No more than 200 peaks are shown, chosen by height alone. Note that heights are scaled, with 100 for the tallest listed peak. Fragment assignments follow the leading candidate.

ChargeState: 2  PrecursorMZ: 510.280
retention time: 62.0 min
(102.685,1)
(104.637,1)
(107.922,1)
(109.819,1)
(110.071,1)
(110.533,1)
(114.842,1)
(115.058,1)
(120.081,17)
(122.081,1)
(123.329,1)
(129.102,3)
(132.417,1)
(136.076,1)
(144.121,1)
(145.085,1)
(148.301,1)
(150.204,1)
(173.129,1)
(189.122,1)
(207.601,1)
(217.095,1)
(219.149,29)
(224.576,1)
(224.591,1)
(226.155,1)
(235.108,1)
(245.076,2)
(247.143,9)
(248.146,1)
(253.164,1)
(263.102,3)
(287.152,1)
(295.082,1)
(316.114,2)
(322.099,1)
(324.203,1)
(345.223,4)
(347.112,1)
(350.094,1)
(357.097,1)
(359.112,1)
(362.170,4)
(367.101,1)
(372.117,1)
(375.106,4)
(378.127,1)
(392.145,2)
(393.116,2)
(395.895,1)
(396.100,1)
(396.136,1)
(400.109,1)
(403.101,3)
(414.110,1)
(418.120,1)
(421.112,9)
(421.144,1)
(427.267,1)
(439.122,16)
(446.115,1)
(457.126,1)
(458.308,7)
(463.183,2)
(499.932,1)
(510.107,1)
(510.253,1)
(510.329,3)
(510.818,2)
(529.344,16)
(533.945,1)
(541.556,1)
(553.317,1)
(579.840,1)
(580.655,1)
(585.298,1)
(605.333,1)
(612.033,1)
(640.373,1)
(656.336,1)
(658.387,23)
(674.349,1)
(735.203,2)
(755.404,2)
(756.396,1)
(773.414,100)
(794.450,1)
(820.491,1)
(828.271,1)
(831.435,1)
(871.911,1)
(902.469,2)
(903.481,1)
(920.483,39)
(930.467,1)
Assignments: F immonium = 120.081; y(2) = 189.122; a(2) = 219.149; FD-CO internal = 235.108; DE internal = 245.076; b(2) = 247.143; b(2) M+1 = 248.146; FD internal = 263.102; DEA internal = 316.114; y(3) = 345.223; b(3) = 362.170; FDE internal = 392.145; y(4) = 458.308; FDEA internal = 463.183; y(5) = 529.344; y(6)-H2O = 640.373; y(6) = 658.387; y(7)-H2O = 755.404; y(7) = 773.414; b(7) = 831.435; b(8) = 902.469; y(8) = 920.483
First choice: VFDEAIRAV [very high, 99%]
Modified residues: none | Matched intensity: 75% | Bond coverage: 8 of 8 | Observed mass: 1018.545 Da

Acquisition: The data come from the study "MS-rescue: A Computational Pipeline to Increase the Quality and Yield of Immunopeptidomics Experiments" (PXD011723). Sample from Homo sapiens. Experimental condition: strain: Jurkat; material: cells; health: T-cell acute lymphoblastic leukemia; treatment: lysis with sodium deoxycholate; dose: 0.25% (w/v); extract: HLA class I immunoprecipitation (W6/32); fraction: pooled odd fractions. Enzyme: none (no digestion step). Spectra from Orbitrap Fusion Lumos.